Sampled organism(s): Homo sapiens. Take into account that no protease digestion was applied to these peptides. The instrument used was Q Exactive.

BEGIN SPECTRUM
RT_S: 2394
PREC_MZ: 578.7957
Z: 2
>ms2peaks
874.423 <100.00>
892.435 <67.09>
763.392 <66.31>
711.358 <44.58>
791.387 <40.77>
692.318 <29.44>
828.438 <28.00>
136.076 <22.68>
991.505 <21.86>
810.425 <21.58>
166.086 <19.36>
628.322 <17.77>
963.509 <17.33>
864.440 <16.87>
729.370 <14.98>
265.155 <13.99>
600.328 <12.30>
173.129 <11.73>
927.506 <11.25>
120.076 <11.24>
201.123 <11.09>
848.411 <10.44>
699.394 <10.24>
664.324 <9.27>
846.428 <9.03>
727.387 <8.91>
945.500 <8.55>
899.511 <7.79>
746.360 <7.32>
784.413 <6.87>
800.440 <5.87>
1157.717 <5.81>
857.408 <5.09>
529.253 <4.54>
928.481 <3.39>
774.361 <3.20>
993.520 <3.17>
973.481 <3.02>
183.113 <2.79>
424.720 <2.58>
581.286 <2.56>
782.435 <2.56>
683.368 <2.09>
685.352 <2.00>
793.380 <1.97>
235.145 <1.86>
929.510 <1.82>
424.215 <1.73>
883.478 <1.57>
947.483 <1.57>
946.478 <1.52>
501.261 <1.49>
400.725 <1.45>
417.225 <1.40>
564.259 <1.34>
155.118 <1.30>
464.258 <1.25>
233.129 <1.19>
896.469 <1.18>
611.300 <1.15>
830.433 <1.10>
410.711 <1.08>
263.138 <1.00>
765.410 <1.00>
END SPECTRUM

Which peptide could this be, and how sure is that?
YPRM(+15.99)QVTVF
ID confidence: 0.99
Not ruled out: none close

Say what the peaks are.
136.08 immonium Y | 166.09 y1 | 173.13 internal-VT-CO | 183.11 internal-VT-H2O | 201.12 internal-VT | 233.13 a2 | 265.16 y2 | 417.23 b3 | 529.25 internal-PRM(+15.99)Q | 564.26 b4 | 628.32 b5-CH4SO | 664.32 a5 | 692.32 b5 | 727.39 b6-CH4SO | 729.37 internal-PRM(+15.99)QVT | 763.39 a6 | 774.36 b6-NH3 | 791.39 b6 | 828.44 b7-CH4SO | 864.44 a7 | 874.42 b7-H2O | 892.44 b7 | 896.47 y7 | 927.51 b8-CH4SO | 963.51 a8 | 991.51 b8 | 993.52 y8

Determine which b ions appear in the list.
b3, b4, b5, b6, b7 and b8.